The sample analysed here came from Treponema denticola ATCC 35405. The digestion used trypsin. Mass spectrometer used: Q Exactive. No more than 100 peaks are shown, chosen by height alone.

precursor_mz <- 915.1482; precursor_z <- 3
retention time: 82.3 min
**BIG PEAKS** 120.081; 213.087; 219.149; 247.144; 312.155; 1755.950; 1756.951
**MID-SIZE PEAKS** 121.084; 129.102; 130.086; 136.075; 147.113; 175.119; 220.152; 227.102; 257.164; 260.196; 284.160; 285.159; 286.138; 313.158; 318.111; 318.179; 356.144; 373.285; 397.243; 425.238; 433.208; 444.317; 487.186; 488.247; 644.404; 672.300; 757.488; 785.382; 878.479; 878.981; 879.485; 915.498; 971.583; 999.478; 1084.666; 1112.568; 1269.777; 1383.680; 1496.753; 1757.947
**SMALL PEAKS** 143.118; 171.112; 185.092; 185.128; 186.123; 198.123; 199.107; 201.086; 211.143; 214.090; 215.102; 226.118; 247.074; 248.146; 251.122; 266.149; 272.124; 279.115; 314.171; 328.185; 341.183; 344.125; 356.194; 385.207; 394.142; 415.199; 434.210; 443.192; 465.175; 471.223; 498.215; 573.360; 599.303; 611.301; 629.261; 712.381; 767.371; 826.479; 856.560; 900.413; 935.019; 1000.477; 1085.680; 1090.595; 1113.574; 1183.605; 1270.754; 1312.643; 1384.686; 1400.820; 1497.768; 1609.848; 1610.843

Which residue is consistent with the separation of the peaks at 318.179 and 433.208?
Observed 115.029, residue mass 115.027, matched to aspartate (D).

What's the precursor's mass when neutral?
The value is 2742.423 Da, the product of (m/z − 1.00728) and 3.

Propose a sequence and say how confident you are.
FVADMPDVLPEEMGKIDVIAEALLK, 0.99

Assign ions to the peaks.
y1+ at 147.113; y2+ at 260.196; y3+ at 373.285; y4+ at 444.317; y5+ at 573.360; y6+ at 644.404; y7+ at 757.488; y8+ at 856.560; y9+ at 971.583; y10+ at 1084.666; y12+ at 1269.777; y13+ at 1400.820; y16+ at 1755.950; y16++ at 878.479; y17++ at 935.019; y20++ at 1090.595; b2+ at 247.144; b3+ at 318.179; b4+ at 433.208; y1-H2O+ at 129.102; y1-NH3+ at 130.086; b4-H2O+ at 415.199; a2+ at 219.149; int(VA-CO) at 143.118; int(VA) at 171.112; int(PD-CO) at 185.092; int(IA) at 185.128; int(GK) at 186.123; int(PE-CO) at 199.107; int(AE) at 201.086; int(LP) at 211.143; int(PD) at 213.087; int(DV) at 215.102; int(PE) at 227.102; int(DM) at 247.074; int(AEA) at 272.124; int(VAD) at 286.138; int(PDV) at 312.155; int(IAE) at 314.171; int(ADM) at 318.111; int(DVL) at 328.185; int(DMP) at 344.125; int(PEE) at 356.144; int(IAEA) at 385.207; int(PDVL) at 425.238; int(MPDV) at 443.192; int(PEEM) at 487.186; int(PEEMGK) at 672.300; imm. F at 120.081; imm. F 13C at 121.084; int(PD) 13C at 214.090; a2+ 13C at 220.152; b2+ 13C at 248.146; int(PDV) 13C at 313.158; b4+ 13C at 434.210; y16++ 13C at 878.981; y16++ 13C2 at 879.485; y16+ 13C at 1756.951; y16+ 13C2 at 1757.947

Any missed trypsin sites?
Missed after K15; count 1.

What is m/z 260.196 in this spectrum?
You are looking at y2+ at m/z 260.196, which corresponds to the last 2 residues (LK), charge 1+.

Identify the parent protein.
OmpA family protein (TDE_2148, Q73KR9), residues 345 to 369.

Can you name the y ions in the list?
y1, y2, y3, y4, y5, y6, y7, y8, y9, y10, y12, y13, y16, y17 and y20.